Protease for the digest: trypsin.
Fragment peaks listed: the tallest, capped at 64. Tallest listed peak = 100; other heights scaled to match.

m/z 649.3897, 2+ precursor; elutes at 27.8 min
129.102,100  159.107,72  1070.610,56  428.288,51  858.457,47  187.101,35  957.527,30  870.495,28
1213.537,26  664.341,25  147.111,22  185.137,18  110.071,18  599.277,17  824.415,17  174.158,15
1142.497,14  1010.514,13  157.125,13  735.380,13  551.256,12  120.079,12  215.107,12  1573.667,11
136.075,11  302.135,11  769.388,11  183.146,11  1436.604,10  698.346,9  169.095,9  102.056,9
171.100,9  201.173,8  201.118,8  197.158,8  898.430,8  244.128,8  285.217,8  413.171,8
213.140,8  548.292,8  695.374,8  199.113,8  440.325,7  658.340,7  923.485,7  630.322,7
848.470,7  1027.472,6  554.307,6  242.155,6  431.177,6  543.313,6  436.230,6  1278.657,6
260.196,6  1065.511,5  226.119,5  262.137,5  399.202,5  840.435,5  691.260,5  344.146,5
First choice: KVLVSLDDPALK (prob. 0.99)
Precursor mass error: -0.4 ppm | Observed mass: 1296.765 Da | Order not shown by the fragments: K1-V2, S5-L6, P9-A10
Assigned peaks: y1 (147.111) | y2 (260.196) | y4 (428.288) | y5 (543.313) | y6 (658.340) | y8 (858.457) | y9 (957.527) | y10 (1070.610) | b4 (440.325) | b8 (870.495) | y1-H2O (129.102) | int. LDD (344.146) | int. SLDD (431.177)